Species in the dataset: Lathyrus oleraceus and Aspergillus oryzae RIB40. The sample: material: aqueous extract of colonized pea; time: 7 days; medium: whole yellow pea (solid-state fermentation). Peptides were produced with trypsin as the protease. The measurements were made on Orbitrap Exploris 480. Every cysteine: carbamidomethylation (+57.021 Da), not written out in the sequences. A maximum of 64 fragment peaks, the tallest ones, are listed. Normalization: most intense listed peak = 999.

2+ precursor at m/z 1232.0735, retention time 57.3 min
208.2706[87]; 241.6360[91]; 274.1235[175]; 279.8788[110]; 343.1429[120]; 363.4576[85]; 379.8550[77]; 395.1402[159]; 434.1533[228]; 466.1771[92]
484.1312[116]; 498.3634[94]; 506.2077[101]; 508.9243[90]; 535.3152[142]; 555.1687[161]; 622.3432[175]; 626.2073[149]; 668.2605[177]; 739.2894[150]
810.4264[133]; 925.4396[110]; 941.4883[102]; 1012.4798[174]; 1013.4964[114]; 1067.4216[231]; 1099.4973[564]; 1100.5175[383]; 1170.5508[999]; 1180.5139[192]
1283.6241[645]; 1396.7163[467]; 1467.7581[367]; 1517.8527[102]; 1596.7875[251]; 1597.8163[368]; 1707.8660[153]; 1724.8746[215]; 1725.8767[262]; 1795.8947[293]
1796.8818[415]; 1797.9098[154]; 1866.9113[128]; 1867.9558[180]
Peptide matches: {"LCCYAAQEALLASSDSTSTSSIK": 0.99}
Precursor error: +0.8 ppm
Matched intensity: 69%
Backbone bonds with an ion: 16 of 22
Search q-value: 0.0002
From protein: DNA, SC102 (AO090102000599, Q2U9Z9)
Position in protein: 335-357
Taxon: Aspergillus oryzae
Observed mass: 2462.132 Da
Interpreted peaks: {"535.3152": "y5", "622.3432": "y6", "810.4264": "y8", "925.4396": "y9", "1012.4798": "y10", "1099.4973": "y11", "1170.5508": "y12", "1283.6241": "y13", "1396.7163": "y14", "1467.7581": "y15", "1596.7875": "y16", "1724.8746": "y17", "1795.8947": "y18", "1866.9113": "y19", "274.1235": "b2", "434.1533": "b3", "668.2605": "b5", "739.2894": "b6", "1067.4216": "b9", "1180.5139": "b10", "395.1402": "int(CYA)", "466.1771": "int(CYAA)", "484.1312": "int(CCY)", "555.1687": "int(CCYA)", "1725.8767": "y17 isotope"}